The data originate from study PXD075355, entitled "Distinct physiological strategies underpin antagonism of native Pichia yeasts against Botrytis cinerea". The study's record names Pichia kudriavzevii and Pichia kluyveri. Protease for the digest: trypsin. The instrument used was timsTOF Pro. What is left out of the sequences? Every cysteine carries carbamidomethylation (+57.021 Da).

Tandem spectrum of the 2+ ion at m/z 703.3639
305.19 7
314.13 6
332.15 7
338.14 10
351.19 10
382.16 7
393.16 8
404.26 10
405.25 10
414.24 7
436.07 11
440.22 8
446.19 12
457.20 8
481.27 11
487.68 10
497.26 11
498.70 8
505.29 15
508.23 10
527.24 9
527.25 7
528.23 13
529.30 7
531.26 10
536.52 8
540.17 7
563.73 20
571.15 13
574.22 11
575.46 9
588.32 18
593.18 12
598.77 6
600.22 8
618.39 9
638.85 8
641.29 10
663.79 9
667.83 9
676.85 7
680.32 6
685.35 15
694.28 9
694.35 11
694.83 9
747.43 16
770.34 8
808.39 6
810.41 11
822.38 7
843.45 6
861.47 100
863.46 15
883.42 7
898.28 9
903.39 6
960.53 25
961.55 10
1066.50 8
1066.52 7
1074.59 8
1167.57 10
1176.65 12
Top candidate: ETTNVNEITVTGK 99%
PTMs: none
Error: +2.6 ppm
Cleavages seen: 9 of 12
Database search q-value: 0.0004
Residues whose order the peaks leave open: T9-V10, T11-K13
Assigned peaks:
m/z 305.19: y3
m/z 314.13: b3-H2O
m/z 332.15: b3
m/z 446.19: b4
m/z 505.29: y5
m/z 527.25: b5-H2O
m/z 528.23: b5-NH3
m/z 588.32: y11^2+
m/z 618.39: y6
m/z 638.85: y12^2+
m/z 641.29: b6-H2O
m/z 694.35: prec-H2O^2+
m/z 747.43: y7
m/z 770.34: b7-H2O
m/z 843.45: y8-H2O
m/z 861.47: y8
m/z 883.42: b8-H2O
m/z 960.53: y9
m/z 1074.59: y10